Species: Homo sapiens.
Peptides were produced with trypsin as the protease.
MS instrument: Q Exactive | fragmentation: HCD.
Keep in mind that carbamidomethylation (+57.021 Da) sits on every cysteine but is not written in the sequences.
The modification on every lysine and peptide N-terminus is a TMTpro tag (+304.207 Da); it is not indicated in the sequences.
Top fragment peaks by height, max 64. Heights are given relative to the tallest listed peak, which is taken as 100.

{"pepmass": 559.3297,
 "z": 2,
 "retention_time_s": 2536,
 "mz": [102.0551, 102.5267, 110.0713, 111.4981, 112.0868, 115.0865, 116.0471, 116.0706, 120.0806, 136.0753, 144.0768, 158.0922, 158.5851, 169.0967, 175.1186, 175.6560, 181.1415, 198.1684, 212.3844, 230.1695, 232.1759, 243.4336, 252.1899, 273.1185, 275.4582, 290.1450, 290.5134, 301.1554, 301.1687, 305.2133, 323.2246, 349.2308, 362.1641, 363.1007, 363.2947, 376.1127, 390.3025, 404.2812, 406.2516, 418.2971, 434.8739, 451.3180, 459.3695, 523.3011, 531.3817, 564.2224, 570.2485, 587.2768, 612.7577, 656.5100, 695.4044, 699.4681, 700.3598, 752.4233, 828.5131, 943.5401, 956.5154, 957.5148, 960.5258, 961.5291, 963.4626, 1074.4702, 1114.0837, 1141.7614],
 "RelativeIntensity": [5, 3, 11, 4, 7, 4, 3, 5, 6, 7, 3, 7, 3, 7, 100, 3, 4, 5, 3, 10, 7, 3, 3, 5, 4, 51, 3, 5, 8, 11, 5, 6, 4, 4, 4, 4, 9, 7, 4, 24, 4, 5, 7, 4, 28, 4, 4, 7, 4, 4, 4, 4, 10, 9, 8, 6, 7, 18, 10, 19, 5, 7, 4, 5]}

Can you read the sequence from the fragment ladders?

In neutral form, the 2+ precursor at m/z 559.3297 has a mass of 1116.645 Da.

y ladder as read from the C-terminus, with water plus a proton (19.018) as the base:
y1 175.1186: +156.1008 = R
y2 290.1450: +115.0264 = D
y(n) 587.2768: +297.1318 = a gap (residues unknown)
y(n) 700.3598: +113.0830 = L/I
From the final y ion to the whole peptide (MH+): 417.29 = L/I with the terminal +304.21

b-ion series, N-terminus onward, starting at 1.007 (a proton):
b1 418.2971: +417.2898 = L/I with the terminal +304.21
b2 531.3817: +113.0846 = L/I
b4 699.4681: +168.0864 = a gap consistent with A + P
b5 828.5131: +129.0450 = E
b6 943.5401: +115.0270 = D
Last b ion to whole peptide (MH+, less water): 156.10 = R

That gives LL[168.0864]EDR; these steps do not settle the rest. Read L as L or I.

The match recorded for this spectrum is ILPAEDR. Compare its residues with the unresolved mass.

Gap 168.0864 -> PA (168.090)
The whole peptide comes to 1116.646 Da, against 1116.645 measured.

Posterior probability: 0.95
Assignments:
| m/z | ion |
|---|---|
| 175.1186 | y1 |
| 290.1450 | y2 |
| 587.2768 | y5 |
| 700.3598 | y6 |
| 418.2971 | b1 |
| 531.3817 | b2 |
| 699.4681 | b4 |
| 828.5131 | b5 |
| 943.5401 | b6 |
| 158.0922 | y1-NH3 |
| 273.1185 | y2-NH3 |
| 570.2485 | y5-NH3 |
| 390.3025 | a1 |
| 169.0967 | internal PA |
| 102.0551 | imm(E) |
| 112.0868 | imm(R-NH3) |
| 305.2133 | whole tag |